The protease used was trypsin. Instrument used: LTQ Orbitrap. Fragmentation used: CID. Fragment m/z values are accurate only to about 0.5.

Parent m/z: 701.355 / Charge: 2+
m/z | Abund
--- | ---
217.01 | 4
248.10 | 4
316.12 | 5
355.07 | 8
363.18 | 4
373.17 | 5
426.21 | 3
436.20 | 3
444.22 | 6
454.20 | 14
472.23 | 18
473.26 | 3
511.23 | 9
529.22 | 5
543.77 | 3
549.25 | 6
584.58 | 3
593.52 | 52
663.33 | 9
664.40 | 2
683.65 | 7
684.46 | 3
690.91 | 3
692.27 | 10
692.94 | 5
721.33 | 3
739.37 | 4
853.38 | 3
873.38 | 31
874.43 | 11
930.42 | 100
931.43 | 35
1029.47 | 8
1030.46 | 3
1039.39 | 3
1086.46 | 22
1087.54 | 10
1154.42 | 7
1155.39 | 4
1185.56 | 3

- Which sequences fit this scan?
  SEVGVGPINWDTK [0.99]

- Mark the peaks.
    930.42 y8+
  593.52 y11++
  931.43 y8+ isotope
  873.38 y7+
  1086.46 y10+
  472.23 b5+
  454.20 b5-H2O+
  874.43 y7+ isotope
  692.27 prec-H2O++
  1087.54 y10+ isotope
  511.23 b6-H2O+
  663.33 y5+
  355.07 b4-H2O+
  1029.47 y9+
  1154.42 b11+
  444.22 a5+
  549.25 y4+
  529.22 b6+
  373.17 b4+
  316.12 b3+
  363.18 y3+
  739.37 b8+
  248.10 y2+
  1155.39 b11+ isotope
  217.01 b2+
  543.77 y10++
  1030.46 y9+ isotope
  1039.39 b10+
  853.38 b9+
  721.33 b8-H2O+
  473.26 b5+ isotope
  1185.56 y11+
  664.40 y5+ isotope

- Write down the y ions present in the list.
  y2, y3, y4, y5, y7, y8, y9, y10 and y11.

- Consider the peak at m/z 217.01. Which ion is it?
  The ion b2+ gives the peak at m/z 217.01; it corresponds to the first 2 residues (SE), charge 1+.

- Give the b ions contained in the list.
  b2, b3, b4, b5, b6, b8, b9, b10 and b11.